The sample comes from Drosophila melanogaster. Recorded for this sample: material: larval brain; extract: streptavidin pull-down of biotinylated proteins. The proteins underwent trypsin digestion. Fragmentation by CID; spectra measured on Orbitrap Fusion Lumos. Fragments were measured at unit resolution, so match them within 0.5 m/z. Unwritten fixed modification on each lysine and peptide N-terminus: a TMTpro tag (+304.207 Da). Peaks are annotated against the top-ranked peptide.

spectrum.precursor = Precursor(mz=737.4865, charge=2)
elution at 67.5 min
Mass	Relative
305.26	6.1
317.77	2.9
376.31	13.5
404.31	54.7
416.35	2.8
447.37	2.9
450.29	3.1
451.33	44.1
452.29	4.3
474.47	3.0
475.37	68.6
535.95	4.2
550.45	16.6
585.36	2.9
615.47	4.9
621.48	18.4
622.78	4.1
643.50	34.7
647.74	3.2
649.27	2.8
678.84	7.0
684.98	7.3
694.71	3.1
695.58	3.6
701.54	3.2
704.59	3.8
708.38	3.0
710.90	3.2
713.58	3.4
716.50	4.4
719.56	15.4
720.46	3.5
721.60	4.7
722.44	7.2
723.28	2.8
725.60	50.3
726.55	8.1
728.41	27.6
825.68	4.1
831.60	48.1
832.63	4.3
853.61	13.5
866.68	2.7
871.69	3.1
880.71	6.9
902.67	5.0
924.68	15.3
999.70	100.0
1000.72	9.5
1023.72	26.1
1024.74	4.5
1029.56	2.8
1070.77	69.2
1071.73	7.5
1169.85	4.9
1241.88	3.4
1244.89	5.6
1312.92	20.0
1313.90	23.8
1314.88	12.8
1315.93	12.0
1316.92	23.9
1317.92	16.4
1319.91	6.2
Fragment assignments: 451.33 -> y(1) +K, 550.45 -> y(2) +V, 621.48 -> y(3) +A, 831.60 -> y(5) +PL, 416.35 -> y(5)(2+), 902.67 -> y(6) +A, 999.70 -> y(7) +P, 1070.77 -> y(8) +A, 535.95 -> y(8)(2+), 404.31 -> b(1) +V, 475.37 -> b(2) +A, 643.50 -> b(4) +PA, 853.61 -> b(6) +PL, 924.68 -> b(7) +A, 1023.72 -> b(8) +V, 722.44 -> b(5)-H2O, 376.31 -> a(1), 447.37 -> a(2), 615.47 -> a(4), 825.68 -> a(6), 728.41 -> precursor-H2O(2+), 452.29 -> y(1) iso1, 723.28 -> b(5)-H2O iso1, 832.63 -> y(5) iso1, 1000.72 -> y(7) iso1, 1024.74 -> b(8) iso1, 1071.73 -> y(8) iso1
Proposed sequence: VAPAPLAVK
Confidence: 0.99
Could also be: none
PTMs: only the fixed ones
Molecular formula: C57[13C]14H122N12[15N]4O16
Precursor error: +0.6 ppm
Share of listed intensity explained: 67%
From protein: Large ribosomal subunit protein eL8 (RpL7A, P46223)
Protein positions: 17-25
Observed mass: 1472.958 Da
Order not shown by the fragments: P5-L6